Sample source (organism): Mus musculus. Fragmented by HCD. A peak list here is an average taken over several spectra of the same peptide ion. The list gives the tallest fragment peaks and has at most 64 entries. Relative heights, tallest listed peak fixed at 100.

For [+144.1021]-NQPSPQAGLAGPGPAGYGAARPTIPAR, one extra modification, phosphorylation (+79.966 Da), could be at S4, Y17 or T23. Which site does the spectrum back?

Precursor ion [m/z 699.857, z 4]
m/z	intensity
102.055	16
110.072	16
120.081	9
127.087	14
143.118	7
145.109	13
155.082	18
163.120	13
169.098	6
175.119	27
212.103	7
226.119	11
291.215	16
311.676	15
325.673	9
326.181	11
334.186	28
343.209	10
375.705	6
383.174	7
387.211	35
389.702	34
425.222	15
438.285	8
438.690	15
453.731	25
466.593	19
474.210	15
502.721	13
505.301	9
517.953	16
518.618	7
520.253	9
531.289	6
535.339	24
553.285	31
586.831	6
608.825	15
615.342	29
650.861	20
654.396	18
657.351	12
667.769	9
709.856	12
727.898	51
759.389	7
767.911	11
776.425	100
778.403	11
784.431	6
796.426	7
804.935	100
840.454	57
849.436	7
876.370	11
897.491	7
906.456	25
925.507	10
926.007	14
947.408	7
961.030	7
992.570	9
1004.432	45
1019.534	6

For y16²⁺ at 776.425, y17²⁺ at 804.935 and y18²⁺ at 840.454, S4 gives a match and placement on Y17 gives none. Ion evidence (y16²⁺ at 776.425, y17²⁺ at 804.935 and y18²⁺ at 840.454) fits S4, not T23. The modified residue is S4: [+144.1021]-NQPS[+79.9663]PQAGLAGPGPAGYGAARPTIPAR.

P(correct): 99%
Assigned peaks:
- int GP-CO, 127.087
- cleaved tag, 145.109
- int GP, 155.082
- int PA, 169.098
- y1, 175.119
- int GPG, 212.103
- int QP, 226.119
- y3-NH3, 326.181
- y3, 343.209
- b2, 387.211
- y4-H2O, 438.285
- y14³⁺, 466.593
- y10²⁺, 505.301
- y16³⁺, 517.953
- b4-H3PO4, 553.285
- y11²⁺, 586.831
- y12²⁺, 615.342
- y13²⁺, 650.861
- y6, 654.396
- y15²⁺, 727.898
- y16-NH3²⁺, 767.911
- y16²⁺, 776.425
- b6-H3PO4, 778.403
- y17-NH3²⁺, 796.426
- y17²⁺, 804.935
- y18²⁺, 840.454
- b7-H3PO4, 849.436
- b6, 876.370
- b8-H3PO4, 906.456
- y20²⁺, 925.507
- y20²⁺ isotope, 926.007
- b7, 947.408
- y21²⁺, 961.030
- y10-NH3, 992.570
- b8, 1004.432
- b9-H3PO4, 1019.534